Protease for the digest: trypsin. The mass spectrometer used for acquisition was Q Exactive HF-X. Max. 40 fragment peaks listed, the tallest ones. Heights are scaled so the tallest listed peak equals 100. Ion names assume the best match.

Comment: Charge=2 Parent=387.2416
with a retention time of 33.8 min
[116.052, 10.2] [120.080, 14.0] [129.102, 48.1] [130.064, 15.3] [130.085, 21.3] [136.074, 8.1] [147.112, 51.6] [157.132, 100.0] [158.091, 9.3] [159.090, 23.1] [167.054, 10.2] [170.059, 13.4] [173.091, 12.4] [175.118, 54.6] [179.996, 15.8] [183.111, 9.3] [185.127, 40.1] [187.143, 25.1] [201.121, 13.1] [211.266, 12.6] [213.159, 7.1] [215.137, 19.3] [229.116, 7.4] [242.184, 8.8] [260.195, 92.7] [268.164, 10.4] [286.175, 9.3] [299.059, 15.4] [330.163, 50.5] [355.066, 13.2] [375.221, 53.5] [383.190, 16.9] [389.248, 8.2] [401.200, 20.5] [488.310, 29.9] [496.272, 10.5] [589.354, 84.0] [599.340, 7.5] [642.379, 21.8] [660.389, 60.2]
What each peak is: y1-H2O+ = 129.10, y1-NH3+ = 130.09, y1+ = 147.11, a2+ = 157.13, int. AT = 173.09, b2+ = 185.13, int. TI-CO = 187.14, int. ID-CO = 201.12, int. TI = 215.14, int. ID = 229.12, y2-H2O+ = 242.18, y2+ = 260.20, b3-H2O+ = 268.16, b3+ = 286.18, int. TID = 330.16, y3+ = 375.22, int. ATID = 401.20, y4+ = 488.31, b5-H2O+ = 496.27, y5+ = 589.35, y6-H2O+ = 642.38, y6+ = 660.39
Peptide candidates:
#1 LATIDLK, probability 80%
#2 LATLDLK, probability 20%
Neutral mass: 772.469 Da